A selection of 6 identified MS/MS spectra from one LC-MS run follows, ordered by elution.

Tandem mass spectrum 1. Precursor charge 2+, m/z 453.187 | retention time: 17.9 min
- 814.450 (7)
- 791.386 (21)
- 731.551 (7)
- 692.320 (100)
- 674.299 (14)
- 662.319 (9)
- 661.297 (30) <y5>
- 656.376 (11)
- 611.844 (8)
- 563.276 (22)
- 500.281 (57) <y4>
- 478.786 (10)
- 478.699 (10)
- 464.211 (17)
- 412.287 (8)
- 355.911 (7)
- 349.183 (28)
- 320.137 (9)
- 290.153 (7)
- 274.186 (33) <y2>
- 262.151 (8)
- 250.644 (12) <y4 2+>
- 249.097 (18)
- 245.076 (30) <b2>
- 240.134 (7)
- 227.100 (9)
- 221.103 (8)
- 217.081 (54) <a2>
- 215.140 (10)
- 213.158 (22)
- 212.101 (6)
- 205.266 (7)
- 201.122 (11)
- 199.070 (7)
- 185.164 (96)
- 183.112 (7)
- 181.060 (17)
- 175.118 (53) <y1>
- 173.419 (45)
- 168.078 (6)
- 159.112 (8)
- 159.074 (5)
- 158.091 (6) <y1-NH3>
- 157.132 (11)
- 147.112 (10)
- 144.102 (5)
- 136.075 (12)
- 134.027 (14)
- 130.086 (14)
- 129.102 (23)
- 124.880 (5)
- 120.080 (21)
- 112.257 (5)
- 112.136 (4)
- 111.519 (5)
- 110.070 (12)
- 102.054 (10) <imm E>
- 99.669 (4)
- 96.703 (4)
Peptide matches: {"DEC[+58.0055]PEVR": "90%"}

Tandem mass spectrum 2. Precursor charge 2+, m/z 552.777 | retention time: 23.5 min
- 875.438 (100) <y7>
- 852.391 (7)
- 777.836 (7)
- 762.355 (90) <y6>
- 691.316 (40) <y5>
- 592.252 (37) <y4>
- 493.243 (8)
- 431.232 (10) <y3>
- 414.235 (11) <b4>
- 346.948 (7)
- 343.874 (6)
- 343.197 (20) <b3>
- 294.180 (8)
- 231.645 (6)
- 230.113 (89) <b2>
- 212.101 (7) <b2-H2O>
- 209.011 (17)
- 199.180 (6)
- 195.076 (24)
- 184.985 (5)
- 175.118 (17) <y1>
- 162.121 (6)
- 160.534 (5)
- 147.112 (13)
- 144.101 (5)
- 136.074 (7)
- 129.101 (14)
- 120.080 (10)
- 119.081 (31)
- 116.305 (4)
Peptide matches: {"TQLAVC[+58.0055]QQR": "90%"}

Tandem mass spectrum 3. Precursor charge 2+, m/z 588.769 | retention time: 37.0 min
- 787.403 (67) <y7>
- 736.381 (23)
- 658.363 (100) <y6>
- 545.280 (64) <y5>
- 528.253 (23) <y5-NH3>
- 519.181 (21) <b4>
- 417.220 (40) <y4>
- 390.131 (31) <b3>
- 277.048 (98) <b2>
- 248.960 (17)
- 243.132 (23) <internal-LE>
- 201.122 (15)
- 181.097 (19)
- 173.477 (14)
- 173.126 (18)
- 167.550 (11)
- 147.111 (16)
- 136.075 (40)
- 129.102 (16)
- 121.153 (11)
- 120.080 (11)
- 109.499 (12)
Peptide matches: {"C[+58.0055]DLEIQANGR": "90%"}

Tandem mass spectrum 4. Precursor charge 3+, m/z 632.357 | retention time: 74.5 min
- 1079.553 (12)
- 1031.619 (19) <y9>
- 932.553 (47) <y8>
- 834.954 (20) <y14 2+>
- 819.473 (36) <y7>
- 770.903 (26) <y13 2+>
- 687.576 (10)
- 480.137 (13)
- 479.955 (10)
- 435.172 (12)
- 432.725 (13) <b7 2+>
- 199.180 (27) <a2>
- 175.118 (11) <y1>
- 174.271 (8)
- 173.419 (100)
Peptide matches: {"IIKPC[+58.0055]NHVLSLSFPIR": "90%"}

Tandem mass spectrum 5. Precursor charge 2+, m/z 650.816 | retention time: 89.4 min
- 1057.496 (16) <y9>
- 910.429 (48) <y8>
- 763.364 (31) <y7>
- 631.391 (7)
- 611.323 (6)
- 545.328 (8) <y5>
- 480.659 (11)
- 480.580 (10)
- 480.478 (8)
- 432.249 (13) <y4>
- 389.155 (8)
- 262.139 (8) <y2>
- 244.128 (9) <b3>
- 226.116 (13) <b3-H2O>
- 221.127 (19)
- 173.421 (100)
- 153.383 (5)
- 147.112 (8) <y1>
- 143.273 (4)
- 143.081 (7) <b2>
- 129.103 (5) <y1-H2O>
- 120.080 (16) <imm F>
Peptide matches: {"AATFFGC[+58.0055]IGIDK": "90%"}

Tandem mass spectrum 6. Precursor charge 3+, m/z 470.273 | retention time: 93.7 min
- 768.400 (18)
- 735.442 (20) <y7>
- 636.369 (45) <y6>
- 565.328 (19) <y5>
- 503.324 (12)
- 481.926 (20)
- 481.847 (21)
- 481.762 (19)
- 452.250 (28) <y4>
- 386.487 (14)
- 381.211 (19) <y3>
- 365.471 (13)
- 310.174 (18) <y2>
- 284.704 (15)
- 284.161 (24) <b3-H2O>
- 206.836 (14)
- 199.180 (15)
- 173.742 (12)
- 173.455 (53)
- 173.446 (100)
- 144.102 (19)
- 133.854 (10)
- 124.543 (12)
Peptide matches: {"STLISTAVALAAYK": "90%"}

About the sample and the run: The sample was prepared from Mus musculus. Sample conditions: genotype: Rab27a/b double heterozygous; time: 3 months of age. Enzyme used for proteolysis: trypsin. The mass spectrometer was Orbitrap Fusion.